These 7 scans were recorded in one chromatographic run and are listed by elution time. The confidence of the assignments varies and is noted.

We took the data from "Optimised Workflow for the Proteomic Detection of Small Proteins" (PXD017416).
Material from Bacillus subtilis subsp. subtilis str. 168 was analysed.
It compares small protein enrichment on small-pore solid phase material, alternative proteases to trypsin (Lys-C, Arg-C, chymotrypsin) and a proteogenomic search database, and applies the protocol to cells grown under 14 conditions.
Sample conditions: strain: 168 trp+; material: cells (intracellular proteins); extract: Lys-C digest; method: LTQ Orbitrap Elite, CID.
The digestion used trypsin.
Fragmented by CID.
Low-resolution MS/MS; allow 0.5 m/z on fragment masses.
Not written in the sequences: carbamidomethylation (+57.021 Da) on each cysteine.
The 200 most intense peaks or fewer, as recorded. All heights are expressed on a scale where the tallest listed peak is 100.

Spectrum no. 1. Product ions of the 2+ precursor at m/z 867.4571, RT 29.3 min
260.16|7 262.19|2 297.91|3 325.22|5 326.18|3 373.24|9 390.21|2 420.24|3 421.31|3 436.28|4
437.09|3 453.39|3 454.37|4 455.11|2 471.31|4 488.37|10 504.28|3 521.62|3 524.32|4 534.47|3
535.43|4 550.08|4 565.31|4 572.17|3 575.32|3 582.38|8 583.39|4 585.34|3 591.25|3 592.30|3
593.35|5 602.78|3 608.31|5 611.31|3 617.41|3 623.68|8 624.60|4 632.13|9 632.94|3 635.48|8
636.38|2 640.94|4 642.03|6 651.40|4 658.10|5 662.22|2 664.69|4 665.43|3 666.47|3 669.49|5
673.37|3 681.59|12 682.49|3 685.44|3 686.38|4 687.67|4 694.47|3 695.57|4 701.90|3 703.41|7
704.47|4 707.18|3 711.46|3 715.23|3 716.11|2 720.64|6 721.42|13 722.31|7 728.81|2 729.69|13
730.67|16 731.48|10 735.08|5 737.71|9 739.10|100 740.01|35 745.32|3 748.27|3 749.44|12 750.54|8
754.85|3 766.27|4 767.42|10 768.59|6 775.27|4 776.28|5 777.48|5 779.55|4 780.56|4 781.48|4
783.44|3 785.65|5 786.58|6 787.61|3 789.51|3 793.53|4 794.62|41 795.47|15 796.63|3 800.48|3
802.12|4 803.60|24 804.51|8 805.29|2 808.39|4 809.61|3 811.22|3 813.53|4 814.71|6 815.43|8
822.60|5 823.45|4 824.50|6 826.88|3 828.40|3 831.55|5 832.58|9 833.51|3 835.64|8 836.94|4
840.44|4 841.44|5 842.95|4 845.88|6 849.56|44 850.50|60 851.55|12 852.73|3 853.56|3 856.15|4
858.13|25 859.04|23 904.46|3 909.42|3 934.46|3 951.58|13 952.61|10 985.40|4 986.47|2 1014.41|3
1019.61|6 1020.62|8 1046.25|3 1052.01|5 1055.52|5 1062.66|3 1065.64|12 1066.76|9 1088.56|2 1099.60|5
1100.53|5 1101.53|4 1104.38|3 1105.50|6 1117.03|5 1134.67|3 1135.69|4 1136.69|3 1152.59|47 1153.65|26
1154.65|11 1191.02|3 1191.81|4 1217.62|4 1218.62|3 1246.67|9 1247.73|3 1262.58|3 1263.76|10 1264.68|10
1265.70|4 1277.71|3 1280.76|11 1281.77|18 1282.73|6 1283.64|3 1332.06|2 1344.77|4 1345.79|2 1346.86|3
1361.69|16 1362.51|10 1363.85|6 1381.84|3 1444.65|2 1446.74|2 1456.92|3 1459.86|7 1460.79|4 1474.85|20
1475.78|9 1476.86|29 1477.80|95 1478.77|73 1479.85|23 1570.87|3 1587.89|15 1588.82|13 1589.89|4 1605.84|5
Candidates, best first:
  KQPVQ[+0.9840]SNTTNFDILK (80%)
  KQ[+0.9840]PVQSNTTNFDILK (15%)
Organism: Bacillus subtilis | Neutral mass: 1732.900 Da
Interpreted peaks for the leading candidate: 260.16: y2, 373.24: y3, 436.28: b4-17, 453.39: b4, 471.31: y4-17, 488.37: y4, 565.31: b5-17, 582.38: b5, 617.41: y5-18, 635.48: y5, 636.38: y5 isotope, 651.40: b6-18, 669.49: b6, 681.59: b12^2, 730.67: y13-18^2, 749.44: y6, 783.44: b7, 794.62: b14^2 or y14-18^2, 803.60: y14^2, 832.58: y7-18, 850.50: y7, 851.55: y7 isotope, 951.58: y8, 1065.64: y9, 1066.76: y9 isotope, 1099.60: b10, 1134.67: y10-18, 1152.59: y10, 1153.65: y10 isotope, 1246.67: b11, 1247.73: b11 isotope, 1263.76: y11-18, 1264.68: y11-17, 1265.70: y11-17 isotope, 1281.77: y11, 1282.73: y11 isotope, 1361.69: b12, 1362.51: b12 isotope, 1474.85: b13, 1475.78: b13 isotope, 1477.80: y13, 1478.77: y13 isotope, 1570.87: b14-17, 1587.89: b14, 1605.84: y14

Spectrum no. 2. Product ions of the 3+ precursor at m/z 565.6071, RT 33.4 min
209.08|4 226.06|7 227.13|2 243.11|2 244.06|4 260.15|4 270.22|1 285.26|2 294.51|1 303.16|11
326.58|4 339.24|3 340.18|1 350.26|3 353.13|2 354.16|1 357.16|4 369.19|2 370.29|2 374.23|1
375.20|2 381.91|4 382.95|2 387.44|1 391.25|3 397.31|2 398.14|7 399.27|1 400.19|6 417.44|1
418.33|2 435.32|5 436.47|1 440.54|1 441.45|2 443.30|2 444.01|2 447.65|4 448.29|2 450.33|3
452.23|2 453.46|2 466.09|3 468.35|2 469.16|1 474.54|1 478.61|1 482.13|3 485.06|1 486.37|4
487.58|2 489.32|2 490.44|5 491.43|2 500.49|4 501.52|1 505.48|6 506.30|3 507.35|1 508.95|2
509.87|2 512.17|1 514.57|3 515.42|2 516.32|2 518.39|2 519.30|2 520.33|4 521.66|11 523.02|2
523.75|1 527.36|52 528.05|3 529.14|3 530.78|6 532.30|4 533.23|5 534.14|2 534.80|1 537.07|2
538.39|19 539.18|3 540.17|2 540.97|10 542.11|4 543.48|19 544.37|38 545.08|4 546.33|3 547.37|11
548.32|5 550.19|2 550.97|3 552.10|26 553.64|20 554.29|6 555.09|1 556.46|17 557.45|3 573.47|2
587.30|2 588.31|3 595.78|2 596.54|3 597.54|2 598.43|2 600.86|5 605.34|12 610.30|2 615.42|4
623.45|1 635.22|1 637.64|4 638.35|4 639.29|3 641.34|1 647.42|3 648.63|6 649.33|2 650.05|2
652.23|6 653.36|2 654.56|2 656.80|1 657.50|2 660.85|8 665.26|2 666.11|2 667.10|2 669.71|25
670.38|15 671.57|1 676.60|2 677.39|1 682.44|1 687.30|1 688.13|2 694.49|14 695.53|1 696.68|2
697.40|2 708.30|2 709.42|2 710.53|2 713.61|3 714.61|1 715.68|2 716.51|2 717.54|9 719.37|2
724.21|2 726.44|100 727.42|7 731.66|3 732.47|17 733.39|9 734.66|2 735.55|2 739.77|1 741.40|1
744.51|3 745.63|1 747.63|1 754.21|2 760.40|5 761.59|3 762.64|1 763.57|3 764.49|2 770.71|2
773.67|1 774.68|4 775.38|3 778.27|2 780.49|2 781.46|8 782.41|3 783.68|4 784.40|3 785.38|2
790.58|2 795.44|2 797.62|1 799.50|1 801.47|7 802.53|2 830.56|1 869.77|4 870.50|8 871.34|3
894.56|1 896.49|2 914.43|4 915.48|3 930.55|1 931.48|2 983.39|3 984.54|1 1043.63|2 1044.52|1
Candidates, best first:
  DKLEEWIEM[+15.9949]SN[+0.9840]RK (98%)
Organism: Bacillus subtilis | Neutral mass: 1693.799 Da
Interpreted peaks: 303.16: y2, 418.33: y3, 486.37: b4, 527.36: y12^3, 540.97: y8^2, 605.34: y9^2, 615.42: b5, 669.71: y10^2, 717.54: y11-18^2, 726.44: y11^2, 781.46: y6, 782.41: y6 isotope, 801.47: b6, 802.53: b6 isotope, 914.43: b7, 915.48: b7 isotope, 1043.63: b8, 1044.52: b8 isotope

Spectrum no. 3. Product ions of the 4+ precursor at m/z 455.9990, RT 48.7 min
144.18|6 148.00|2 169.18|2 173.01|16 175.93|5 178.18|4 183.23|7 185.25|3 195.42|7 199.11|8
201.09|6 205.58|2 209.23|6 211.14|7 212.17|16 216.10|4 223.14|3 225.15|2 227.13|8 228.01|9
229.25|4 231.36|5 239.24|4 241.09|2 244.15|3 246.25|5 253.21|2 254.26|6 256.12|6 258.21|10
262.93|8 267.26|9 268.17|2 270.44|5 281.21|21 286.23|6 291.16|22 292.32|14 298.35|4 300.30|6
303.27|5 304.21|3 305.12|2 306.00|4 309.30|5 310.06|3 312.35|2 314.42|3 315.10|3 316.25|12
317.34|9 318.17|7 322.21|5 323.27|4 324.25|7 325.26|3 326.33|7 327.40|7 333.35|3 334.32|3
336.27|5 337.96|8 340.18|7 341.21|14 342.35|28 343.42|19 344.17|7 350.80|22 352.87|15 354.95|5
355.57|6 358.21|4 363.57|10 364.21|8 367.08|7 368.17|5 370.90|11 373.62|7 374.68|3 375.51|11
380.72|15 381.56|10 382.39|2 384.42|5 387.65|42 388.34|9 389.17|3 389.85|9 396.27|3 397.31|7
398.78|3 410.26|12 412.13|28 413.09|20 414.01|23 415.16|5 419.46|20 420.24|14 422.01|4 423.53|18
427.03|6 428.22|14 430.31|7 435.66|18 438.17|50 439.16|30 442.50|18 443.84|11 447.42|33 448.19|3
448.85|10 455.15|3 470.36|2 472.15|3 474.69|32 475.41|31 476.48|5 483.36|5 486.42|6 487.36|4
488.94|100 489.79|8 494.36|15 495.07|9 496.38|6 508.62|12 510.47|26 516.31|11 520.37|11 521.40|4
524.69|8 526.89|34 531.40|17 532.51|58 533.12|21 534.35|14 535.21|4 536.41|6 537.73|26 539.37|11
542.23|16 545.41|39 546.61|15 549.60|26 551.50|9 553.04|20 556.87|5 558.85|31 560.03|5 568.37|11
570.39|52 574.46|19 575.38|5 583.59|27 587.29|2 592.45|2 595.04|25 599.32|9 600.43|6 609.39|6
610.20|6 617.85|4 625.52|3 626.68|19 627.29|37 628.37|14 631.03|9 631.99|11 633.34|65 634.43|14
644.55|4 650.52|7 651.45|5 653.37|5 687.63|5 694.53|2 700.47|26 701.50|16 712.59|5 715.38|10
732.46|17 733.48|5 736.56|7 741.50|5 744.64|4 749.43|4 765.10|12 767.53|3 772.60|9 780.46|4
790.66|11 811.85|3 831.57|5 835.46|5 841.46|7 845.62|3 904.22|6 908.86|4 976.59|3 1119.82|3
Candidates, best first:
  [+26.0157]-ISDDIIRHIVVKEEE (80%)
Neutral mass: 1819.967 Da
Interpreted peaks: 227.13: b2, 342.35: b3, 423.53: y7^2, 488.94: b8^2, 532.51: y13^3, 545.41: b9^2, 558.85: b14^3, 570.39: b5, 595.04: b10^2, 626.68: y10^2, 633.34: y5, 634.43: y5 isotope, 732.46: y6, 733.48: y6 isotope, 845.62: y7, 976.59: b8

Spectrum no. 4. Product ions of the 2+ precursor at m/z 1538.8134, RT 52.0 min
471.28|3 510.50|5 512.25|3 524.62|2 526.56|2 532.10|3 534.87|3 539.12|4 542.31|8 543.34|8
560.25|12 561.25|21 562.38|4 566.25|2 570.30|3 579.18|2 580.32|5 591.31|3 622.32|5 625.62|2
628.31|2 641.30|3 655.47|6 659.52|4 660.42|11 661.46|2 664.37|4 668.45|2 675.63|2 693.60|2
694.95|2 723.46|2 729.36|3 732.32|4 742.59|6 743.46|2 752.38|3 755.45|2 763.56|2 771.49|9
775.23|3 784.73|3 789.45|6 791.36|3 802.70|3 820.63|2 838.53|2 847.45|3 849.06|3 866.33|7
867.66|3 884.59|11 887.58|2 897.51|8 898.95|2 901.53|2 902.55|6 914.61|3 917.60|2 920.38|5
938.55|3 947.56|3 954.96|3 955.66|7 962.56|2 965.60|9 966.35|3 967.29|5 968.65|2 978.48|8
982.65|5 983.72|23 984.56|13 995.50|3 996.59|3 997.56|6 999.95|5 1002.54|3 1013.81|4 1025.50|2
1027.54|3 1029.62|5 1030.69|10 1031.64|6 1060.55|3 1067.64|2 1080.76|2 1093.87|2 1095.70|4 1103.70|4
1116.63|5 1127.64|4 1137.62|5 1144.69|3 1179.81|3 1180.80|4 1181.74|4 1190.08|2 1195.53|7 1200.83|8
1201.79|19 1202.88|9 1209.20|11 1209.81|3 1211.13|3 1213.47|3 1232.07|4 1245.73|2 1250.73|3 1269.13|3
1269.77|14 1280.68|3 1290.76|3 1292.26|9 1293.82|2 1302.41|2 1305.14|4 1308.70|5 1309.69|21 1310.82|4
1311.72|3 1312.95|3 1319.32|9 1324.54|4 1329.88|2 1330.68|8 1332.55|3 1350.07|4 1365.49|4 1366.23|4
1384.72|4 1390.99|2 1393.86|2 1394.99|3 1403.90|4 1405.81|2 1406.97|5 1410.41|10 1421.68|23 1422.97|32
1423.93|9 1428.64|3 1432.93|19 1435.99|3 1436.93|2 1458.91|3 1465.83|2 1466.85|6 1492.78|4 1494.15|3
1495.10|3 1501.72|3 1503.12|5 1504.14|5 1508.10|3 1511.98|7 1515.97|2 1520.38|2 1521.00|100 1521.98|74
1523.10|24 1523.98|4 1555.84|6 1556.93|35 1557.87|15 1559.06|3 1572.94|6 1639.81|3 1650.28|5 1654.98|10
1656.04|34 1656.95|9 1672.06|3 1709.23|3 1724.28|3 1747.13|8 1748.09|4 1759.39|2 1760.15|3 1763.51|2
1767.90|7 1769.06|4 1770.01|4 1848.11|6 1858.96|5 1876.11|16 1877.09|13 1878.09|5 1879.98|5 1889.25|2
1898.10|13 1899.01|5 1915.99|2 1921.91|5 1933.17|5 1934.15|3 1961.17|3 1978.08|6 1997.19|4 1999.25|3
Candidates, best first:
  LVLNVGYSHPVEIVPEEGIEIEVPSQ[+0.9840]TK (90%)
Organism: Bacillus subtilis | Neutral mass: 3075.612 Da
Interpreted peaks: 561.25: y5, 562.38: y5 isotope, 660.42: y6, 661.46: y6 isotope, 742.59: b7-17, 743.46: b7-17 isotope, 771.49: y7-18, 789.45: y7, 884.59: y8-18, 902.55: y8, 955.66: a9, 965.60: b9-18, 983.72: b9, 984.56: b9 isotope, 1031.64: y9, 1080.76: b10, 1144.69: y10, 1179.81: b11, 1201.79: y11, 1202.88: y11 isotope, 1209.20: b22^2, 1269.77: y23^2, 1290.76: b12-18, 1319.32: y24^2, 1330.68: y12, 1403.90: b13-18, 1432.93: y26^2, 1521.00: b14, 1521.98: b14 isotope, 1556.93: y14, 1557.87: y14 isotope, 1656.04: y15, 1656.95: y15 isotope, 1747.13: b16, 1748.09: b16 isotope, 1876.11: b17, 1877.09: b17 isotope, 1898.10: y17, 1899.01: y17 isotope, 1933.17: b18, 1934.15: b18 isotope, 1997.19: y18

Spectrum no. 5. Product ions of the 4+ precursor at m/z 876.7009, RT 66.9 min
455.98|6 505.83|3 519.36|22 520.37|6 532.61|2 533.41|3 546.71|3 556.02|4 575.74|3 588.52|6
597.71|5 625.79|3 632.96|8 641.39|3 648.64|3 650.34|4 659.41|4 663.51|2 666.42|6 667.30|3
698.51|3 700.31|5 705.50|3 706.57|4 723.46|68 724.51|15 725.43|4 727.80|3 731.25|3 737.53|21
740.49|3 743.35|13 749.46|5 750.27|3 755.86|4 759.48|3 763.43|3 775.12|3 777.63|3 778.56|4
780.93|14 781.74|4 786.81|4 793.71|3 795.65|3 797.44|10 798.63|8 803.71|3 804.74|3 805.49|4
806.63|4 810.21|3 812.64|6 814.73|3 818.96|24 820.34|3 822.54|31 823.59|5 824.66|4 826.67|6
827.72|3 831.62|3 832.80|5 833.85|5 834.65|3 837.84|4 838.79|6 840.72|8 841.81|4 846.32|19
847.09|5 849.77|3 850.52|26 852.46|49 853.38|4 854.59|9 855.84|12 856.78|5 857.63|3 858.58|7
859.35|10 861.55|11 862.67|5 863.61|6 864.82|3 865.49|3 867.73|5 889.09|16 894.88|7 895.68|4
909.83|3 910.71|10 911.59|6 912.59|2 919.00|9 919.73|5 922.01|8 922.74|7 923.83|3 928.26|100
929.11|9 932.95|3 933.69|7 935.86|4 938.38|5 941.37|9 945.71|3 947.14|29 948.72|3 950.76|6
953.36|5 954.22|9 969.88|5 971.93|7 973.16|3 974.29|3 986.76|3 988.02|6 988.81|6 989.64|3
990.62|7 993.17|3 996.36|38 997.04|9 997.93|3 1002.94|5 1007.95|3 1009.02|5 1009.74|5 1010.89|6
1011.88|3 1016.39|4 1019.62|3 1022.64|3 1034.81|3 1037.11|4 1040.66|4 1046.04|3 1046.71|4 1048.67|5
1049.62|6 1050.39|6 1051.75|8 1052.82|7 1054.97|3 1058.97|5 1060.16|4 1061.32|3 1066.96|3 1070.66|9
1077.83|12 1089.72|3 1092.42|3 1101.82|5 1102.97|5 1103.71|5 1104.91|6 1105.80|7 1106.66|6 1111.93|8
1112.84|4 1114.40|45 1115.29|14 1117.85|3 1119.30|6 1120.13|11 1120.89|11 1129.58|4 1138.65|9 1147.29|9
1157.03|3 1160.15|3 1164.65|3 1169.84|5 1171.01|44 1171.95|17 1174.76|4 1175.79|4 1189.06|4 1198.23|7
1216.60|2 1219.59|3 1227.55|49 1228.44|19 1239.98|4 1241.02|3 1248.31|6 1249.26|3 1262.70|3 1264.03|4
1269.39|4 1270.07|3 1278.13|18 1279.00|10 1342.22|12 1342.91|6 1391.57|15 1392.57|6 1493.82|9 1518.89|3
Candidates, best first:
  [+26.0157]-VRGMDIVIVTTANTDEEARELLTQVGM[+15.9949]PFQK (60%)
Neutral mass: 3502.774 Da
Interpreted peaks: 519.36: y4, 520.37: y4 isotope, 666.42: y5, 667.30: y5 isotope, 698.51: b6, 723.46: y6, 724.51: y6 isotope, 743.35: b20^3, 797.44: b7, 822.54: y7, 823.59: y7 isotope, 852.46: b23^3, 910.71: b8, 911.59: b8 isotope, 928.26: b25^3, 1009.74: b9, 1114.40: b20^2, 1120.13: b30^3, 1147.29: y20^2, 1171.01: b21^2, 1227.55: b22^2, 1391.57: b25^2

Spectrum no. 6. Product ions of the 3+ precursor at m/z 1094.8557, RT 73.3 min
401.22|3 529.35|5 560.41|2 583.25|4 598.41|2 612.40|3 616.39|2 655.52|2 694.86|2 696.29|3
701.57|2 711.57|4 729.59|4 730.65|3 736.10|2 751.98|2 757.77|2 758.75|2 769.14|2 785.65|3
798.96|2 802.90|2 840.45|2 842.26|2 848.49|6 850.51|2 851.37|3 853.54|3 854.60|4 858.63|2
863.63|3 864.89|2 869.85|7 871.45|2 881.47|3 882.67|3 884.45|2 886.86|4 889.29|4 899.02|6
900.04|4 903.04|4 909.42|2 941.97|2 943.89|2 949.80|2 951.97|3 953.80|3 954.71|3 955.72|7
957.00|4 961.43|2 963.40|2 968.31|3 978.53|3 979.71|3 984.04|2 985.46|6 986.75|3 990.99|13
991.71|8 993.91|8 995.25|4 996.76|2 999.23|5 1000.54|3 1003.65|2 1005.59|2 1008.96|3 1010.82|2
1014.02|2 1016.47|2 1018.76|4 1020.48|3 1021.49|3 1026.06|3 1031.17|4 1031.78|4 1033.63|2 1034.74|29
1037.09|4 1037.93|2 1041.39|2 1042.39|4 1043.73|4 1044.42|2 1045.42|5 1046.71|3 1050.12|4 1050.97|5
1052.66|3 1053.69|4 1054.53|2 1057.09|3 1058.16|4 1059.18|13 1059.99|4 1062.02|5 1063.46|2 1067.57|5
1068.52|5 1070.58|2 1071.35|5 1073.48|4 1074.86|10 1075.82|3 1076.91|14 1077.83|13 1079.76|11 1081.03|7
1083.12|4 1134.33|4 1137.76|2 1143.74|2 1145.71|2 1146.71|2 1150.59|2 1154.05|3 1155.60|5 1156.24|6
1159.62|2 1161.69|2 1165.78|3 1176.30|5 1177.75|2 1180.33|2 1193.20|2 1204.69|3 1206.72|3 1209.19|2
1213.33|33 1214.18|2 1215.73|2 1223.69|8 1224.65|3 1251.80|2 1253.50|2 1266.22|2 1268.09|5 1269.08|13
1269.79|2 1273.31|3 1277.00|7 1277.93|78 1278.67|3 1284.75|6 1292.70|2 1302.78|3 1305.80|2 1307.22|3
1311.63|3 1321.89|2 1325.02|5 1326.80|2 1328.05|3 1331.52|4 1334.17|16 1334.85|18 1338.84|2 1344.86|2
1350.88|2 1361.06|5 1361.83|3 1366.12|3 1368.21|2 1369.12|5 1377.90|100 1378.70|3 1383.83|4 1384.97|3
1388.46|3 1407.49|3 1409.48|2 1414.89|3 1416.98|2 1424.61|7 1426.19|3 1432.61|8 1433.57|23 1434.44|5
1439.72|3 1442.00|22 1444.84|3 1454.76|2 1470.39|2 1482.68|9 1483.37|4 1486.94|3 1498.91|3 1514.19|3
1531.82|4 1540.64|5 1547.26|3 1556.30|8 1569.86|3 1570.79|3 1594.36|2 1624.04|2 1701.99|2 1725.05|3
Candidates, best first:
  ATDLQSIQ[+0.9840]DEISALTDEIDGISNRTEFN[+0.9840]GK (70%)
  ATDLQSIQ[+0.9840]DEISALTDEIDGISN[+0.9840]RTEFNGK (25%)
Organism: Bacillus subtilis | Neutral mass: 3281.545 Da
Interpreted peaks for the leading candidate: 401.22: b4, 529.35: b5, 616.39: b6, 696.29: y6, 990.99: y18^2, 1034.74: y19^2, 1059.18: b20^2, 1213.33: y22^2, 1223.69: y11, 1224.65: y11 isotope, 1269.08: y23-17^2 or y23-18^2, 1277.93: y23^2, 1334.17: y24^2, 1377.90: y25^2, 1432.61: y26-18^2, 1433.57: y13-18 or y26-17^2, 1442.00: y26^2, 1482.68: b27^2

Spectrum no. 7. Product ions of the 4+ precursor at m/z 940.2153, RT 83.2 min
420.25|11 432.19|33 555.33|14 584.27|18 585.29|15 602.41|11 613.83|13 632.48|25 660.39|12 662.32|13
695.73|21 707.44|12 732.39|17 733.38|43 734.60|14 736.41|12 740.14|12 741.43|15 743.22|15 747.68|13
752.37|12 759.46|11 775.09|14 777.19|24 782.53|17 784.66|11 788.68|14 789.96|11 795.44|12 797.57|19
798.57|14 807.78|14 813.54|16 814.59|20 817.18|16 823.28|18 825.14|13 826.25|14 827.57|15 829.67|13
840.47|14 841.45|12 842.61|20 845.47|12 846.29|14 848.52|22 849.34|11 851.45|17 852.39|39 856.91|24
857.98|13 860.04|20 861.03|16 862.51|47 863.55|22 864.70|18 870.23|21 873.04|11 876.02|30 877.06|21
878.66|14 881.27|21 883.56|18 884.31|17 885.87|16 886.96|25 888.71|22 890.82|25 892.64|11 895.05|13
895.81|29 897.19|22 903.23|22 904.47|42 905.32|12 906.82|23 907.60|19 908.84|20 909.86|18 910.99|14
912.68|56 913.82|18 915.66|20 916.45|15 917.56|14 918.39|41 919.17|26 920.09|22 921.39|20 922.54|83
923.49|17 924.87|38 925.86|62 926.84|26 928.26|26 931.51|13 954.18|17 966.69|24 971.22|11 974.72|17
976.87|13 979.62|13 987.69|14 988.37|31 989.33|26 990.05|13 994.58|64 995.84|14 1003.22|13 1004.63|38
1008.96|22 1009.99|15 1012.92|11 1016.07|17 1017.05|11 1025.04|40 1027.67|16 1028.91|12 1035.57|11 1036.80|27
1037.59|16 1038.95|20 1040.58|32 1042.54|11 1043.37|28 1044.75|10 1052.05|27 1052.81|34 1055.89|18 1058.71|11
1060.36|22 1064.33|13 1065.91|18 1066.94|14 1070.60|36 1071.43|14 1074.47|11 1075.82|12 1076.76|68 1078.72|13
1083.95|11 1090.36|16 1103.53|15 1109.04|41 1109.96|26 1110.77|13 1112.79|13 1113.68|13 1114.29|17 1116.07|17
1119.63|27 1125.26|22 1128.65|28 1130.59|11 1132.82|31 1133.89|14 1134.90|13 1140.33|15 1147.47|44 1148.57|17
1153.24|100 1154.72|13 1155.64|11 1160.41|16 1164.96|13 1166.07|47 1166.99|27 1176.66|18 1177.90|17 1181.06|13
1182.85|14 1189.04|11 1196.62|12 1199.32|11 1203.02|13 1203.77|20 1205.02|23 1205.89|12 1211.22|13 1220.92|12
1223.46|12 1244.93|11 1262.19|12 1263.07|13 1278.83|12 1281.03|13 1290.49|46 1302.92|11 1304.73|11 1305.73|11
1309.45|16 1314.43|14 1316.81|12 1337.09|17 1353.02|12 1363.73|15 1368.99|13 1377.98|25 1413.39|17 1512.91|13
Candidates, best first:
  DGQTEM[+15.9949]VAVSGGFVEVRPDHVTILAQAAETAEGIDK selected as M+1 (85%)
Organism: Bacillus subtilis | Neutral mass: 3756.832 Da (M+1 peak)
Interpreted peaks: 432.19: y4, 632.48: y6, 733.38: y7, 848.52: b8, 849.34: b8 isotope, 852.39: b24^3, 862.51: y8, 863.55: y8 isotope, 994.58: y29^3, 1004.63: y10, 1114.29: b21^2, 1132.82: y11, 1133.89: y11 isotope, 1153.24: y33^3, 1166.07: b34^3, 1203.77: y12, 1316.81: y13, 1512.91: b29^2 or y15-18